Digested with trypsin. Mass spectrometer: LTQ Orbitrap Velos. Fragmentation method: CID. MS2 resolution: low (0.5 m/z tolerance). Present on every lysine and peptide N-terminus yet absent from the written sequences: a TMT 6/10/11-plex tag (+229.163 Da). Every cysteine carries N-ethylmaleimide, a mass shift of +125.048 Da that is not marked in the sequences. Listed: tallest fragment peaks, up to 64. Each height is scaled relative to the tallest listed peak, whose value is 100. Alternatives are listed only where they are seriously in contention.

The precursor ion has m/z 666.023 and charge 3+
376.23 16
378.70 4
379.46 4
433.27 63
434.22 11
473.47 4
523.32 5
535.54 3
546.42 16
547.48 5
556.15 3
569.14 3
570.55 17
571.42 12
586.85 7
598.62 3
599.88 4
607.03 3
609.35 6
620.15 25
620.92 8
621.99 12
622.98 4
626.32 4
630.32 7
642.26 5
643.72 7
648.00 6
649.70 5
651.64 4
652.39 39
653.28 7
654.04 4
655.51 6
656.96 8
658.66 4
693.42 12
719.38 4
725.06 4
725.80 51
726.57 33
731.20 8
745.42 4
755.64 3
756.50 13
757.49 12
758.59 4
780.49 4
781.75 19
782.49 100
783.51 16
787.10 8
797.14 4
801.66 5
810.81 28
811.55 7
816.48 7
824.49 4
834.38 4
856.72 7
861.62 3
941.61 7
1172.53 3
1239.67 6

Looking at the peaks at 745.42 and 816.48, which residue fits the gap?
Between the peaks lies a gap of 71.06, matching alanine (A), for which the residue mass is 71.04.

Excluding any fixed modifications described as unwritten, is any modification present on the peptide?
No, none.

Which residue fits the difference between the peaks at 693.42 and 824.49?
The observed gap, 131.07, agrees with the residue mass of methionine (M), 131.04.

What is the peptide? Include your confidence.
EMLAAACQMFLGK - near certain, 99%

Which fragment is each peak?
376.23 = y1+; 433.27 = y2+; 434.22 = y2+ isotope; 546.42 = y3+; 547.48 = y3+ isotope; 586.85 = b8++; 626.32 = y8++; 652.39 = b9++; 693.42 = y4+; 725.80 = b10++; 745.42 = b5+; 782.49 = b11++; 816.48 = b6+; 824.49 = y5+; 1172.53 = b8+

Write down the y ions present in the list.
y1, y2, y3, y4, y5 and y8.

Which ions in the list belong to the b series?
b5, b6, b8, b9, b10 and b11.

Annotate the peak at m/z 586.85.
Identity of m/z 586.85: b8++ - the first 8 residues (EMLAAACQ), charge 2+.